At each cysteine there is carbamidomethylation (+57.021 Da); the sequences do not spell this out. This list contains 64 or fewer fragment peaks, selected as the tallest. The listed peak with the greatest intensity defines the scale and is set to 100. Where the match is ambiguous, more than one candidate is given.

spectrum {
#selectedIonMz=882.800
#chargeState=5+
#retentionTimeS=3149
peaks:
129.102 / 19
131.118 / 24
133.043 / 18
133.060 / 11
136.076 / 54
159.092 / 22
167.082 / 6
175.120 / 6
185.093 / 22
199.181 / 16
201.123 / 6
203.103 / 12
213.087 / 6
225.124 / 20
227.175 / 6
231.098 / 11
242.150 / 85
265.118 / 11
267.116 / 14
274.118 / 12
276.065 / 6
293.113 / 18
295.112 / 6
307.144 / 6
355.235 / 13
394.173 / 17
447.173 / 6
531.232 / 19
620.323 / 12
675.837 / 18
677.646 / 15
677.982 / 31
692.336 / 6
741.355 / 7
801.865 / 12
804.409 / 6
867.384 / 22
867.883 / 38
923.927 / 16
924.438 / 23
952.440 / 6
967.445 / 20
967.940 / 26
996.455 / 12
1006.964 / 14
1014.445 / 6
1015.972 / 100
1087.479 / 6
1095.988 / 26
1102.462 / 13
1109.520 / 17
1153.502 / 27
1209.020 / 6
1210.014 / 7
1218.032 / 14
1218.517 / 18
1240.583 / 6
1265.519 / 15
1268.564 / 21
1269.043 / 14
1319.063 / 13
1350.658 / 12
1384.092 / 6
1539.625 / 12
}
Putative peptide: IQIFEKGDFSGQMYETTEDCPSIMEQ(deam)FHMREIHSCK (confidence 40%)
Observed mass: 4408.964 Da
Assignments: 129.10 is y1-H2O+ | 133.04 is imm C(cam) | 136.08 is imm Y | 167.08 is PS-H2O internal | 185.09 is PS internal | 201.12 is SI internal | 203.10 is TT internal | 213.09 is ET-H2O internal | 225.12 is b2-NH3+ | 231.10 is ET internal | 242.15 is b2+ | 265.12 is YE-CO internal | 267.12 is MY-CO internal | 276.07 is DC internal | 293.11 is YE internal | 295.11 is MY internal | 307.14 is y2+ | 355.24 is b3+ | 394.17 is y3+ | 447.17 is TTED internal | 531.23 is y4+ | 675.84 is b12++ | 677.65 is y16+++ | 677.98 is y16+++ isotope | 741.36 is b13++ | 801.87 is y12++ | 867.38 is y13++ | 867.88 is y13++ isotope | 923.93 is y14++ | 967.45 is y15++ | 967.94 is y15++ isotope | 1006.96 is y16-H2O++ | 1015.97 is y16++ | 1087.48 is y17-NH3++ | 1095.99 is y17++ | 1153.50 is y18++ | 1209.02 is y19-H2O++ | 1218.03 is y19++ | 1268.56 is y20++ | 1319.06 is y21++ | 1350.66 is b12+

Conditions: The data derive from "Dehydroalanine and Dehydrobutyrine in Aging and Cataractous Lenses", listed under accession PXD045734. Material from Homo sapiens was analysed. The sample: material: lens fiber cells; extract: urea-insoluble fraction; lens region: cortex. The digesting enzyme was trypsin. MS instrument: Q Exactive | fragmentation: HCD.